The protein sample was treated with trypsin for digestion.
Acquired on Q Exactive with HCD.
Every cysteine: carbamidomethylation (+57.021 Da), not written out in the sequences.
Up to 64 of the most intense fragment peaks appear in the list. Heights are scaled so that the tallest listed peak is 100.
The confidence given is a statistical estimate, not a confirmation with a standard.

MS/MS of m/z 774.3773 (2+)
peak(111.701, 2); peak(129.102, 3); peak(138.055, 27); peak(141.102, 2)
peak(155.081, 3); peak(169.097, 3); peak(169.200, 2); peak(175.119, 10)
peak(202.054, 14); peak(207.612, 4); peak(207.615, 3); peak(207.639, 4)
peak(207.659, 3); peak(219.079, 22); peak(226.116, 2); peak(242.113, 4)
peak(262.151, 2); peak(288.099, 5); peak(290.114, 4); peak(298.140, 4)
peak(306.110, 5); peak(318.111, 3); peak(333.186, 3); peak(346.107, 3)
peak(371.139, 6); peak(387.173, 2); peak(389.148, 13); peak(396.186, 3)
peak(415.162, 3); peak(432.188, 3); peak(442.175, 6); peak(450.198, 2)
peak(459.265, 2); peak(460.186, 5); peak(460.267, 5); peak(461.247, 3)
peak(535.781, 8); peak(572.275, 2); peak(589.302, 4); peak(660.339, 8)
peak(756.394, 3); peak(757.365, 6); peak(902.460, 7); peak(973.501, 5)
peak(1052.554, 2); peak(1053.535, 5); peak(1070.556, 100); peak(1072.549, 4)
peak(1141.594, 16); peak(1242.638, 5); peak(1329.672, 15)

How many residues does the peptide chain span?
Length: 15 residues.

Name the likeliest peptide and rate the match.
* AM(ox)STAPAELAQQASR, 99%

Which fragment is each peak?
175.119 (y1) | 262.151 (y2) | 333.186 (y3) | 461.247 (y4) | 589.302 (y5) | 660.339 (y6) | 902.460 (y8) | 973.501 (y9) | 1070.556 (y10) | 535.781 (y10(2+)) | 1141.594 (y11) | 1242.638 (y12) | 1329.672 (y13) | 219.079 (b2) | 306.110 (b3) | 572.275 (y5-NH3) | 756.394 (y7-NH3) | 1052.554 (y10-H2O) | 1053.535 (y10-NH3) | 155.081 (b2-CH4SO) | 242.113 (b3-CH4SO) | 288.099 (b3-H2O) | 389.148 (b4-H2O) | 460.186 (b5-H2O) | 141.102 (internal-AP-CO) | 169.097 (internal-AP) | 298.140 (internal-PAE)

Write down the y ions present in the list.
y1, y2, y3, y4, y5, y6, y8, y9, y10, y11, y12 and y13.

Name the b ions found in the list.
b2 and b3.

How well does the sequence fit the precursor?
Error in ppm: -0.6 (calculated m/z 774.3778).